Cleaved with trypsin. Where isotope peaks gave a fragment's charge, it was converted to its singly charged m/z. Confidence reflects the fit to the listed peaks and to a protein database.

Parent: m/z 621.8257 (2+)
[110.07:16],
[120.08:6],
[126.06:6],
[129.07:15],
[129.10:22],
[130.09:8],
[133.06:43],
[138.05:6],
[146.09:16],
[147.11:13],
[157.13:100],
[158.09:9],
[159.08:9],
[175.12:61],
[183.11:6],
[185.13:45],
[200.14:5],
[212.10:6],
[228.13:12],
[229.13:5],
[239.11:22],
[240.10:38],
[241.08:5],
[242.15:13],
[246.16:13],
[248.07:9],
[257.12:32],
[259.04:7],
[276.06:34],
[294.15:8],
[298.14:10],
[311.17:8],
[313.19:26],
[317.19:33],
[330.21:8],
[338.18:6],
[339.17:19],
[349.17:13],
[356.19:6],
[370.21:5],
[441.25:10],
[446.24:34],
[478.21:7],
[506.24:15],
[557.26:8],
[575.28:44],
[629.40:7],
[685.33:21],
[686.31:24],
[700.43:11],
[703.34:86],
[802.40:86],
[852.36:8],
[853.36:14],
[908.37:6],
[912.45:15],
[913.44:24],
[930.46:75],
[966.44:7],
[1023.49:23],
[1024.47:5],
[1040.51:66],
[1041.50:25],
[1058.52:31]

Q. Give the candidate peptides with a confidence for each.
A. ALQQVQEEAAR
How sure: secure, 99%

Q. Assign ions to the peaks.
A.
y1 +R: 175.12
y2 +A: 246.16
y3 +A: 317.19
y4 +E: 446.24
y5 +E: 575.28
y6 +Q: 703.34
y7 +V: 802.40
y8 +Q: 930.46
y9 +Q: 1058.52
b2 +AL: 185.13
b3 +Q: 313.19
b4 +Q: 441.25
y1-NH3: 158.09
y2-NH3: 229.13
y5-H2O: 557.26
y6-H2O: 685.33
y6-NH3: 686.31
y8-H2O: 912.45
y8-NH3: 913.44
y9-H2O: 1040.51
y9-NH3: 1041.50
a2: 157.13
QV-CO internal: 200.14
QV internal: 228.13
LQ internal: 242.15
QQ internal: 257.12
QQV internal: 356.19
LQQ internal: 370.21

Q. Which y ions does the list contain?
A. y1, y2, y3, y4, y5, y6, y7, y8 and y9.